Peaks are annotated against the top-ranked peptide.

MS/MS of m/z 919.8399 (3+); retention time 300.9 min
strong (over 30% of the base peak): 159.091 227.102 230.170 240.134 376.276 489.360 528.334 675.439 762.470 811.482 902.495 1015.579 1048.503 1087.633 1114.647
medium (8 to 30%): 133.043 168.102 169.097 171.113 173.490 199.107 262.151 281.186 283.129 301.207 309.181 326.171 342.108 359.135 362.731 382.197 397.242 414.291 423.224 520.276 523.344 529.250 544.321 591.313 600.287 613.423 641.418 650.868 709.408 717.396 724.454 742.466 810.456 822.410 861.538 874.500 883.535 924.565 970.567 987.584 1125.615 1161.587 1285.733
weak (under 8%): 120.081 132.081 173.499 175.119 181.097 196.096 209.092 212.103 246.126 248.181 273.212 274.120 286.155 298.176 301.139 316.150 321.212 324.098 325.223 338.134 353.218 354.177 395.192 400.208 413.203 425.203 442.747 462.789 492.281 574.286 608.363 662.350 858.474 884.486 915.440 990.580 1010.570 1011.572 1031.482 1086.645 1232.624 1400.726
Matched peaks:
  376.276 y(1) +K[TMT6plex]
  489.360 y(2) +L
  675.439 y(3) +W
  762.470 y(4) +S
  861.538 y(5) +V
  990.580 y(6) +E
  1087.633 y(7) +P
  544.321 y(7)^2
  1285.733 y(9) +PT
  301.207 b(1) +[TMT6plex]-A
  414.291 b(2) +L
  528.334 b(3) +N
  641.418 b(4) +L
  742.466 b(5) +T
  902.495 b(6) +C[Carbamidomethyl]
  1015.579 b(7) +I
  1114.647 b(8) +V
  724.454 b(5)-H2O
  884.486 b(6)-H2O
  273.212 a(1)
  613.423 a(4)
  874.500 a(6)
  987.584 a(7)
  171.113 internal PT-CO
  181.097 internal PT-H2O
  199.107 internal PT
  209.092 internal PE-H2O
  227.102 internal PE
  246.126 internal C[Carbamidomethyl]I-CO
  274.120 internal C[Carbamidomethyl]I
  286.155 internal VW
  316.150 internal EVS
  326.171 internal PEV
  359.135 internal WGD
  413.203 internal PEVS
  425.203 internal PTPE
  133.043 C(cam) immonium
  159.091 W immonium
  230.170 intact tag
Assignment: [TMT6plex]-ALNLTC[Carbamidomethyl]IVWGDPTPEVSWLK[TMT6plex], 0.99
Mods: a TMT 6/10/11-plex tag on the N-terminus, carbamidomethylation on C6 and a TMT 6/10/11-plex tag on K20 | Calculated mass: 2756.4977 Da | Mass error: +0.1 ppm | Bond coverage: 16 of 19 | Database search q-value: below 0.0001 | Stretches of unproven order: W9-D11, P12-T13

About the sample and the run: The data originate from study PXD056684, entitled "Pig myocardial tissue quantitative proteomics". Taxonomy: Sus scrofa domesticus. Sample conditions: strain: Large White; material: myocardial tissue. Proteolysis: trypsin. Fragmentation by HCD; spectra measured on Orbitrap Fusion.